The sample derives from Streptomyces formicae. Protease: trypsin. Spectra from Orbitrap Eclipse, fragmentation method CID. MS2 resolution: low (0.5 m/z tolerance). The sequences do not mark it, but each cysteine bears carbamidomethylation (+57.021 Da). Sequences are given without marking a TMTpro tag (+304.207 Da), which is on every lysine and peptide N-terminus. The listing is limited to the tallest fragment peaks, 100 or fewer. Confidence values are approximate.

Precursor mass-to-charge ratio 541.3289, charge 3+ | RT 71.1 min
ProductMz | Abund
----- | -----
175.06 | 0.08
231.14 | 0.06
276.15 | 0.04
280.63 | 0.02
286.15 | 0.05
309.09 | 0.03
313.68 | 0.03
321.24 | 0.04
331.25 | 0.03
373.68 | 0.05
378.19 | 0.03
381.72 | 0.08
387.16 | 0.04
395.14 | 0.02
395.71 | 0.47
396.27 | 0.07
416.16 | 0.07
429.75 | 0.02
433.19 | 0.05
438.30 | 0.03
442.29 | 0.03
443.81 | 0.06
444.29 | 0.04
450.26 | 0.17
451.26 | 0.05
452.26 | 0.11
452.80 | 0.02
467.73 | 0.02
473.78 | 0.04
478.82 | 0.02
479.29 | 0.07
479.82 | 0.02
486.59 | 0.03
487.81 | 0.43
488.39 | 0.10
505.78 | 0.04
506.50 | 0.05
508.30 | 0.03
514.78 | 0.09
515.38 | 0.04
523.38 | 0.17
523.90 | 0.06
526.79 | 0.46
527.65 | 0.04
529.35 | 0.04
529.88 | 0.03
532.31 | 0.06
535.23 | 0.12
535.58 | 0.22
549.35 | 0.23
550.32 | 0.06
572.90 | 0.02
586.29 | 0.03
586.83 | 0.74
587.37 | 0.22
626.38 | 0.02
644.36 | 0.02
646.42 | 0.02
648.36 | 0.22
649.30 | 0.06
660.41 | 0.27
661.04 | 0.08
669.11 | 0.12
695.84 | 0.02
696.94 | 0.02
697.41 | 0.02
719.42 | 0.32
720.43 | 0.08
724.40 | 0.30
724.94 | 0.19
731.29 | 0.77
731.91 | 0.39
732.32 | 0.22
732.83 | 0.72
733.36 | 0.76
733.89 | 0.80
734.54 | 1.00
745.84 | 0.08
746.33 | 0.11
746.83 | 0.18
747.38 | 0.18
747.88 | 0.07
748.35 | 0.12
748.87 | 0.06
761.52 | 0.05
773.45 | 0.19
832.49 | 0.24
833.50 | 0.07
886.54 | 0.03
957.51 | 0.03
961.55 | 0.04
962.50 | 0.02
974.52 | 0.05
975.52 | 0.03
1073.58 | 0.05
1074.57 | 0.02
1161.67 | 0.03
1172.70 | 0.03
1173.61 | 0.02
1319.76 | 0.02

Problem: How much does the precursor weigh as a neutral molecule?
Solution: 1620.965 Da = 3 × (m/z − 1.00728).

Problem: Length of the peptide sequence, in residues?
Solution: 11 amino acid residues.

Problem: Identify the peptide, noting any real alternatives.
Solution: RVTEIAVVFQR
Match confidence: confident, 99%
Not ruled out: none

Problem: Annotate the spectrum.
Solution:
mz,ion
175.06,y1+
450.26,y3+
549.35,y4+
648.36,y5+
719.42,y6+
832.49,y7+
961.55,y8+
1161.67,y10+
231.14,b1++
331.25,b3++
395.71,b4++
452.26,b5++
974.52,b6+
487.81,b6++
1073.58,b7+
1172.70,b8+
586.83,b8++
1319.76,b9+
660.41,b9++
724.40,b10++
286.15,y2-NH3+
644.36,b3-NH3+
773.45,b4-NH3+
886.54,b5-NH3+
535.58,precursor-H2O+++
451.26,y3+ M+1
550.32,y4+ M+1
649.30,y5+ M+1
720.43,y6+ M+1
833.50,y7+ M+1
962.50,y8+ M+1
975.52,b6+ M+1
1074.57,b7+ M+1
1173.61,b8+ M+1